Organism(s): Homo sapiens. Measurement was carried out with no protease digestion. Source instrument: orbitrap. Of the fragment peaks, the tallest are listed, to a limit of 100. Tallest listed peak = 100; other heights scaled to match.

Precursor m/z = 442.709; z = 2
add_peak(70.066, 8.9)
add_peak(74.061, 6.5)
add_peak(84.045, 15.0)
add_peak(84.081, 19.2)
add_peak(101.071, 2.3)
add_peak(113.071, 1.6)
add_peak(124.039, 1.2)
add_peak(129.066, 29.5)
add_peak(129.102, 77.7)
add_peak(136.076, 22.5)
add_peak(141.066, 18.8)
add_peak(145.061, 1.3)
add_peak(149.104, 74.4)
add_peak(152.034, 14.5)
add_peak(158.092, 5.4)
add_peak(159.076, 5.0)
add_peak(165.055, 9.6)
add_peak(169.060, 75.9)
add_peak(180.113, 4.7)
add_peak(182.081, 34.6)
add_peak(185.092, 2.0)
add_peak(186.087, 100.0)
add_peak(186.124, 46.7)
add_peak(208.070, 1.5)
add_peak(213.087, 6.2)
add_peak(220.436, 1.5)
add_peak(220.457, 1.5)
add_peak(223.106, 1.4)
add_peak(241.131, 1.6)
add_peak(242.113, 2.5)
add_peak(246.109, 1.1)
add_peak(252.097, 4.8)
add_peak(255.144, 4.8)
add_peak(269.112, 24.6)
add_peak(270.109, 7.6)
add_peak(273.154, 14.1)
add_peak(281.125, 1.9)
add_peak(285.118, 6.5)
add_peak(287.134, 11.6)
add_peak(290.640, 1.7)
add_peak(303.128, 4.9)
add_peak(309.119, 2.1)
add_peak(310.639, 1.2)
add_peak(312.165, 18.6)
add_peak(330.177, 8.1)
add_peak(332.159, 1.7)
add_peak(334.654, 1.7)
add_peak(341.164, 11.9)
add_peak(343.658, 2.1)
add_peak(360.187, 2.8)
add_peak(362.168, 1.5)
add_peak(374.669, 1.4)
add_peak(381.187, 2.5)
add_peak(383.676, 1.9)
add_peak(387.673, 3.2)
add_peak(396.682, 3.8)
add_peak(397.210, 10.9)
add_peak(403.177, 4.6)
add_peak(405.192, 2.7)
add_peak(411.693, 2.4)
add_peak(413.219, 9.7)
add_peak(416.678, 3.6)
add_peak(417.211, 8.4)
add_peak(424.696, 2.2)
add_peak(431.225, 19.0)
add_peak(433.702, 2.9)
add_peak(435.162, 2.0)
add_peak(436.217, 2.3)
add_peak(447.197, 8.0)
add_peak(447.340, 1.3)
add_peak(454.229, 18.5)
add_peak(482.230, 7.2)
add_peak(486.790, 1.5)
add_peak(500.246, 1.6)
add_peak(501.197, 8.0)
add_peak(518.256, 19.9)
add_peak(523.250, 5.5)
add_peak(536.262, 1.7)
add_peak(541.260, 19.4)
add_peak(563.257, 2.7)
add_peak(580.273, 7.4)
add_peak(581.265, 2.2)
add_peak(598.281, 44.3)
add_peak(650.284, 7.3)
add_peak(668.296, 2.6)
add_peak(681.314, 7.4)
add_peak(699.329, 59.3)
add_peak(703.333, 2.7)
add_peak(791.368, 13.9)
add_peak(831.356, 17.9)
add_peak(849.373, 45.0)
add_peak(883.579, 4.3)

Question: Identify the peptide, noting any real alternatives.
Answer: GQTGSGKSY - almost certain

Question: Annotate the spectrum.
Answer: 186.09 b2, 169.06 b2-NH3, 699.33 y7, 186.12 int. GK, 598.28 y6, 182.08 y1, 269.11 y2, 136.08 Y immonium, 541.26 y5, 84.08 K-NH3 immonium, 141.07 int. TG-H2O, 454.23 y4, 84.05 Q-NH3 immonium, 273.15 int. SGK, 341.16 y7-H2O^2, 287.13 b3, 397.21 y3, 330.18 int. GSGK, 270.11 b3-NH3, 580.27 y6-H2O, 681.31 y7-H2O, 74.06 T immonium, 523.25 y5-H2O, 158.09 a2, 159.08 int. TG, 303.13 int. TGSG, 255.14 int. SGK-H2O, 433.70 precursor-H2O^2, 360.19 int. SGKS, 703.33 b8, 405.19 y8-H2O^2, 101.07 Q immonium, 436.22 y4-H2O, 343.66 b8-NH3^2, 290.64 y6-H2O^2, 145.06 int. GS, 246.11 int. TGS

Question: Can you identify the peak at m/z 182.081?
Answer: Ion y1 is the peak at m/z 182.081: the last residue (Y), charge 1+.

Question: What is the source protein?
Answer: Kinesin-like protein KIF28P (KIF28P, B7ZC32), residues 111 to 119; the same sequence is also encoded elsewhere (other genes: 4).

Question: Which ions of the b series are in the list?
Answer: b2, b3 and b8.

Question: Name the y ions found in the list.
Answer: y1, y2, y3, y4, y5, y6 and y7.